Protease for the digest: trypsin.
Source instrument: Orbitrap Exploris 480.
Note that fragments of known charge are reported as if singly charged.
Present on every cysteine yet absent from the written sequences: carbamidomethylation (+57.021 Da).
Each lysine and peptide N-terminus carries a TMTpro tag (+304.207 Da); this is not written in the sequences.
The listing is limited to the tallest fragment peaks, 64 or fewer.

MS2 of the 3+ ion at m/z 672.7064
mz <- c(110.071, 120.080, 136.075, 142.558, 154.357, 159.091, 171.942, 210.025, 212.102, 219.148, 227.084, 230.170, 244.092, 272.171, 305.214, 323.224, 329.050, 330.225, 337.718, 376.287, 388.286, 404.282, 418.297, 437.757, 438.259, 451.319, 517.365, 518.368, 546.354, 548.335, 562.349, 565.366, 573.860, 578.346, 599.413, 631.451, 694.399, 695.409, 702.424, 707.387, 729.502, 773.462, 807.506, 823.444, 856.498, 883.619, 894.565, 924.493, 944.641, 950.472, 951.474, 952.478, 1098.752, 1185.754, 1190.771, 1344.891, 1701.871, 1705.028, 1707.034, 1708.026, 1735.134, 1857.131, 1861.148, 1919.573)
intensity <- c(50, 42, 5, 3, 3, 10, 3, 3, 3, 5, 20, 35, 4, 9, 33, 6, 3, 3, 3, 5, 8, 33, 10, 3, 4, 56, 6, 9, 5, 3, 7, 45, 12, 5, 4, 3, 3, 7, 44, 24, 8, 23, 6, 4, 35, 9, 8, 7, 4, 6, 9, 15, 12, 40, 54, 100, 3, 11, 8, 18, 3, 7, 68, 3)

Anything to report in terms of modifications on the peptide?
No reportable modification.

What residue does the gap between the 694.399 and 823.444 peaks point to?
Gap of 129.045 observed, consistent with residue mass 129.043 for glutamate (E).

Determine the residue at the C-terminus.
That is lysine (K).

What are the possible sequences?
  LFHATFATEDQK (0.99)

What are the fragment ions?
110.071,imm(H)
120.080,imm(F)
305.214,tag ion
418.297,b1
437.757,b5++
451.319,y1
562.349,y2-NH3
565.366,b2
694.399,y3
702.424,b3
773.462,b4
823.444,y4
856.498,b5-H2O
924.493,y5